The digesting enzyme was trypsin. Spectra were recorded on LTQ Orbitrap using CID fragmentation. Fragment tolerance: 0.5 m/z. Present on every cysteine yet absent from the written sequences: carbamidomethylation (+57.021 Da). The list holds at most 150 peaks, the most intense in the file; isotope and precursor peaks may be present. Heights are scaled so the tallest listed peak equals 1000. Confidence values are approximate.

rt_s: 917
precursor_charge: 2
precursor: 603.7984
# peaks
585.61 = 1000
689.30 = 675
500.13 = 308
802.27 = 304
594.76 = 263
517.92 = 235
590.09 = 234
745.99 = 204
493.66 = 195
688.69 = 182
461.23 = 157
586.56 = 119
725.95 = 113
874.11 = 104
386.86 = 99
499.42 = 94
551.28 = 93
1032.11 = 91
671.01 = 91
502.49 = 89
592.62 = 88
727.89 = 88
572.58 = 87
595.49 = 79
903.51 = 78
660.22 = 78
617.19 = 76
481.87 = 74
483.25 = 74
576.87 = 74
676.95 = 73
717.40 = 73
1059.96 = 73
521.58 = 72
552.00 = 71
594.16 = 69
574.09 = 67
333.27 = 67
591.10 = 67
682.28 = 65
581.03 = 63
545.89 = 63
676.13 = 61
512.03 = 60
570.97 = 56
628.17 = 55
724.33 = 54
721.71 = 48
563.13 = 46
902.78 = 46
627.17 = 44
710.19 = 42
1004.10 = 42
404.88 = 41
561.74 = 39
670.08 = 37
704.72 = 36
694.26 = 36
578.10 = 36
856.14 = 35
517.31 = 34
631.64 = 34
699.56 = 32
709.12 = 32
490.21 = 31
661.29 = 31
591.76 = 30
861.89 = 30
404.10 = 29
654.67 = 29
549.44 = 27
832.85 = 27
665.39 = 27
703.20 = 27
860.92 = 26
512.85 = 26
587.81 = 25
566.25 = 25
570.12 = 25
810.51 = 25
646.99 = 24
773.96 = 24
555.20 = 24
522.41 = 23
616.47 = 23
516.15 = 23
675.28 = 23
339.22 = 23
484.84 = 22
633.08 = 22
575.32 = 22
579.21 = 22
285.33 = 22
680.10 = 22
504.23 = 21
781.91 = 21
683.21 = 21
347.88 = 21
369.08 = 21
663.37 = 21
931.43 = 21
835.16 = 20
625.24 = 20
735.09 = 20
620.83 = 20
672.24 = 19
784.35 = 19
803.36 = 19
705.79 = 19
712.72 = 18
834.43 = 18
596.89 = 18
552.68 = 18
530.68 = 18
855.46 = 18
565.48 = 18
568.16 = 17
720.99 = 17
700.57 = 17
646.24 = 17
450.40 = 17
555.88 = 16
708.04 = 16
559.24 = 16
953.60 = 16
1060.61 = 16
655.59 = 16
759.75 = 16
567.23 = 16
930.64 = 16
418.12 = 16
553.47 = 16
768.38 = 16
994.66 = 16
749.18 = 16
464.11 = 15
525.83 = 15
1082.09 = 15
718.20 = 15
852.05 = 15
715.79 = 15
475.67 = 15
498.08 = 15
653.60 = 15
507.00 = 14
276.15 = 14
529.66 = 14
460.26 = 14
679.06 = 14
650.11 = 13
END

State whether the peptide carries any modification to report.
No, there is none to report.

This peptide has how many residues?
Peptide length = 12 residues.

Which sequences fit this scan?
DSTTIVEGAGEK
How sure: 99%
Other possibilities: -

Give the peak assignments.
b4-H2O	386.86
y4	404.10
y5	461.23
y10-H2O²⁺	493.66
b5-H2O	500.13
y10²⁺	502.49
b5	517.92
y6	590.09
y6 M+1	591.10
precursor-H2O²⁺	594.76
b6	617.19
y7	689.30
b7	745.99
y8	802.27
b9	874.11